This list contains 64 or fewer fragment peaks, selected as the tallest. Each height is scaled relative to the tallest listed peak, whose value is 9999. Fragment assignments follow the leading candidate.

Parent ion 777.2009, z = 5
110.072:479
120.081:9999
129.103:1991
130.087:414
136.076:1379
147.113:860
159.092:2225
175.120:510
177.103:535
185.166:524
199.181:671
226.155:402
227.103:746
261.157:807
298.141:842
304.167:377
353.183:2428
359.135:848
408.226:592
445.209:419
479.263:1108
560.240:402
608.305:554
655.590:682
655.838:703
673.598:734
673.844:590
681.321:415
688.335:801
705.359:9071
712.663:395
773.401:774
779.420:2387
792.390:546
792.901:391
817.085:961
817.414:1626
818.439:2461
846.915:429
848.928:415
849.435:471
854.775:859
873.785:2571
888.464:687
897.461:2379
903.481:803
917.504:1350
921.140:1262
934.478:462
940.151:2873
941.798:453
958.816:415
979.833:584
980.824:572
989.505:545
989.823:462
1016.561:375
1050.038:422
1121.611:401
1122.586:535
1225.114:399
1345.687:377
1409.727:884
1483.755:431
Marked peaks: y1 (147.113), y2 (261.157), y3 (408.226), y4 (479.263), y5 (608.305), y6 (705.359), y6++ (353.183), y7 (818.439), y8 (917.504), y10 (1121.611), b2 (226.155), b6 (688.335), b13++ (792.390), b14++ (848.928), b19+++ (773.401), b20++ (1225.114), b20+++ (817.085), b21+++ (854.775), b22+++ (873.785), b23++ (1345.687), b23+++ (897.461), b24+++ (921.140), b25++ (1409.727), b25+++ (940.151), y1-H2O (129.103), y1-NH3 (130.087), b4-NH3++ (227.103), PEA internal (298.141), GFV internal (304.167), PEAF internal (445.209), PEDFA internal (560.240), immonium H (110.072), immonium F (120.081), immonium Y (136.076), immonium W (159.092), b20+++ 13C (817.414), b14++ 13C (849.435)
First choice: KPEDFAKYQAYELIHARWAMLGAAGFVIPEAFNK (99%)
Mods: none; Elemental formula: C183H269N45O47S; Calculated mass: 3880.9763 Da; Backbone bonds with an ion: 19 of 33; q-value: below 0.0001

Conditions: Enzyme: trypsin. Acquired with HCD fragmentation.